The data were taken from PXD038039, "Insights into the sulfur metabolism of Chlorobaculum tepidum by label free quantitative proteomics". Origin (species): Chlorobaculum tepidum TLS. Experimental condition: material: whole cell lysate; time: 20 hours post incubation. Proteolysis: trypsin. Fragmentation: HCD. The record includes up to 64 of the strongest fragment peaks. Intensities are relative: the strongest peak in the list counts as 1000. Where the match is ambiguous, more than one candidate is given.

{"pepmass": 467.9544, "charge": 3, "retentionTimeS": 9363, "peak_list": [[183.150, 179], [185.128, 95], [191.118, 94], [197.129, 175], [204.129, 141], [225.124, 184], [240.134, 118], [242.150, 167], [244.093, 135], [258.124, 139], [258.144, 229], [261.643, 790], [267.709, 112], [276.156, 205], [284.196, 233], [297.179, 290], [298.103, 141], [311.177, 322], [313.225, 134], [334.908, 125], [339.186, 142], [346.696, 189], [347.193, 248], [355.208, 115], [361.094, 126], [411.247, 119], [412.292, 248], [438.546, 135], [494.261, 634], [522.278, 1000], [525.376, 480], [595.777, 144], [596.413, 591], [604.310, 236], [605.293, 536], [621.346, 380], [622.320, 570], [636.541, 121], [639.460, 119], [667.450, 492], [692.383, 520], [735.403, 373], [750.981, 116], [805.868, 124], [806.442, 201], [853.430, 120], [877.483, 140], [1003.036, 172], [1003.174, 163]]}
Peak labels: 185.128 internal-LA | 242.150 internal-IQ | 258.144 y2-H2O | 276.156 y2 | 284.196 internal-LAV | 313.225 b3 | 347.193 y3 | 412.292 b4 | 494.261 y4 | 525.376 b5 | 596.413 b6 | 604.310 y5-H2O | 605.293 y5-NH3 | 622.320 y5 | 639.460 a7 | 667.450 b7 | 735.403 y6 | 806.442 y7 | 877.483 y8
Ranked matches:
1. KLAVLAAIQFAEK: 99%
Mods: none
Chemical formula: C66H112N16O17
Backbone bonds with an ion: 9 of 12
Precursor neutral mass: 1400.841 Da